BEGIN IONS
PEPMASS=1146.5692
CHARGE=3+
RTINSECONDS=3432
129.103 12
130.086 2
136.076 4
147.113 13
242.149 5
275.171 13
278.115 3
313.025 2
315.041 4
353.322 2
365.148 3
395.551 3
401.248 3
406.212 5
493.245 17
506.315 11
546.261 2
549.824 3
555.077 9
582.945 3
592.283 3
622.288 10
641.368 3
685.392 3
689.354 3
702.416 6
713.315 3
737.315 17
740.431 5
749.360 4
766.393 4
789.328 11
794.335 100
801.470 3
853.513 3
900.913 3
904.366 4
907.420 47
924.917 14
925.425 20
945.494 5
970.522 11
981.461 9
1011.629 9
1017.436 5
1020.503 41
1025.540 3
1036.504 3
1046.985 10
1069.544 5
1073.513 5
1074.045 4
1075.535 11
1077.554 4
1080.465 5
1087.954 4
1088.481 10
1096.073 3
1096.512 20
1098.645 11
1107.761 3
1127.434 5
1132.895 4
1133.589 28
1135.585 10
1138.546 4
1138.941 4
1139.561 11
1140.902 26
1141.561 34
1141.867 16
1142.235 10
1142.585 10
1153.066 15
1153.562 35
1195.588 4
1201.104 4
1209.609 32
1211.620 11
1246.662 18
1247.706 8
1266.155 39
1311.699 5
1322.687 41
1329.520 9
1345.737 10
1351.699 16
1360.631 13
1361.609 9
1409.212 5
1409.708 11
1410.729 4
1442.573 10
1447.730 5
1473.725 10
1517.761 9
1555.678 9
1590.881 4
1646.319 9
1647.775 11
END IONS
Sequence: VDSDKEDDITELKTGSDLMVLLLLGDESMQK (prob. 0.99)
Mods: none; Chemical formula: C145H245N35O56S2; Theoretical neutral mass: 3436.6841 Da; Error: +0.5 ppm; Cleavages seen: 19 of 30; Protein match: Rap1 GTPase-GDP dissociation stimulator 1 (RAP1GDS1, P52306); Organism: Homo sapiens; Residues the ladder does not order: V1-D7, T10-E11, K13-D17
Annotated peaks:
147.113,y1
275.171,y2
406.212,y3
493.245,y4
622.288,y5
737.315,y6
794.335,y7
907.420,y8
1020.503,y9
1133.589,y10
1246.662,y11
1345.737,y12
1096.073,y20++
789.328,b7
904.366,b8
1017.436,b9
1360.631,b12
924.917,b17++
981.461,b18++
1046.985,b19++
1096.512,b20++
1153.066,b21++
1209.609,b22++
1266.155,b23++
1322.687,b24++
1646.319,b30++
129.103,y1-H2O
130.086,y1-NH3
1201.104,b22-NH3++
1140.902,p-NH3+++
925.425,b17++ M+1
1153.562,b21++ M+1

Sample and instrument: The sample was prepared from Homo sapiens. Protease for the digest: trypsin. Fragment ions were generated by HCD.